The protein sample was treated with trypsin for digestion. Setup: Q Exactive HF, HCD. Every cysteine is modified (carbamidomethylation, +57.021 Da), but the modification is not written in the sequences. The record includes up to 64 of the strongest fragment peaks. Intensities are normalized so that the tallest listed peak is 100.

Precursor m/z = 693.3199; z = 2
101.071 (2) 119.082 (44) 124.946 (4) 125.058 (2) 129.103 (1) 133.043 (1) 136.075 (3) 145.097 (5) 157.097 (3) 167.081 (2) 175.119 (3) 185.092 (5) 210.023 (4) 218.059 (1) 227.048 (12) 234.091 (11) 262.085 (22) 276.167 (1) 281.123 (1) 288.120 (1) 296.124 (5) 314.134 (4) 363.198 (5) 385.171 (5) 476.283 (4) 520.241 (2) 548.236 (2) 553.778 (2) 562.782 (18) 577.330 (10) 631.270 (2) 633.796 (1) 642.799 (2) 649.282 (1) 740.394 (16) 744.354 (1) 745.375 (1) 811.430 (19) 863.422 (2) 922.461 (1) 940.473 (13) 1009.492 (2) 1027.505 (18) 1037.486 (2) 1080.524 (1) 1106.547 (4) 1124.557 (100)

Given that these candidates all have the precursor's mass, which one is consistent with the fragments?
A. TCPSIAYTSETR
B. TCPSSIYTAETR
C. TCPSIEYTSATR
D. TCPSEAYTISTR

TCPSEAYTISTR, listed as D. Totals of matched b and y ions: 8 for A, 8 for B, 8 for C and 13 for D.

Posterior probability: 0.99
Matched peaks:
mz,ion
133.043,immonium C(cam)
136.075,immonium Y
157.097,PS-CO internal
167.081,PS-H2O internal
175.119,y1+
185.092,PS internal
234.091,a2+
262.085,b2+
276.167,y2+
288.120,SEA internal
296.124,PSE-H2O internal
314.134,PSE internal
363.198,y3+
385.171,PSEA internal
476.283,y4+
548.236,PSEAY internal
553.778,y10-H2O++
562.782,y10++
577.330,y5+
633.796,y11-H2O++
642.799,y11++
649.282,PSEAYT internal
740.394,y6+
811.430,y7+
922.461,y8-H2O+
940.473,y8+
1009.492,y9-H2O+
1027.505,y9+
1106.547,y10-H2O+
1124.557,y10+